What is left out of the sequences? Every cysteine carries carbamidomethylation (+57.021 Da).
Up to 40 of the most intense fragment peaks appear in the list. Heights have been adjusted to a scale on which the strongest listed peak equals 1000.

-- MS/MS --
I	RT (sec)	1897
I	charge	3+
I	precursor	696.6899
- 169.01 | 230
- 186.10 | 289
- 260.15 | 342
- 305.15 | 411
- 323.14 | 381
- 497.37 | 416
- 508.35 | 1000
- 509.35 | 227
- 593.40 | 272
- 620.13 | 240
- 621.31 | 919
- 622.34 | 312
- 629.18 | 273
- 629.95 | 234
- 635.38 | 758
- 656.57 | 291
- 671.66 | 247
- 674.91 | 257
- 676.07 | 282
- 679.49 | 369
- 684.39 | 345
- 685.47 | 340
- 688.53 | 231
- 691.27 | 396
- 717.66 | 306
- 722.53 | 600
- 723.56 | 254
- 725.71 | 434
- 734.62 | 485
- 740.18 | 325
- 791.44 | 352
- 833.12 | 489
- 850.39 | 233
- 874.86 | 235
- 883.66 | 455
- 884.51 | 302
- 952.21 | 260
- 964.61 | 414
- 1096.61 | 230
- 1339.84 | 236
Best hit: GQHGQIKEDMNQTITFLK
ID confidence: confident, 99%
Modified residues: none | Molecular formula: C90H146N26O29S | Monoisotopic mass: 2087.0470 Da | Mass error: +0.4 ppm | Bond coverage: 9 of 17 | Precursor neutral mass: 2087.048 Da
Annotated peaks:
  169.01 b2-NH3
  186.10 b2
  260.15 y2
  305.15 b3-H2O
  323.14 b3
  497.37 b9(2+)
  508.35 y4
  509.35 y4 13C
  593.40 a6
  620.13 b11(2+)
  621.31 b6 or y5
  629.18 y16-H2O(3+)
  635.38 y16(3+)
  674.91 b12-H2O(2+)
  722.53 y6
  723.56 y6 13C
  734.62 y12(2+) or b13(2+)
  850.39 y7 or a8
  874.86 y15-NH3(2+) or y15-H2O(2+)
  883.66 y15(2+)
  952.21 y16(2+)
  964.61 y8
  1339.84 y11

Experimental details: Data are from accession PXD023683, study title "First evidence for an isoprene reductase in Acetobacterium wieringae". Experimental condition: organism: enrichment culture (Acetobacterium wieringae and Comamonas sp.); material: cells; medium: H2/bicarbonate minimal medium; treatment: isoprene; time: 10 days. The protease used was trypsin. Peptides were fragmented with HCD and the spectra were recorded on Orbitrap Fusion Lumos. Fragment masses are of low resolution, good to about 0.5 m/z.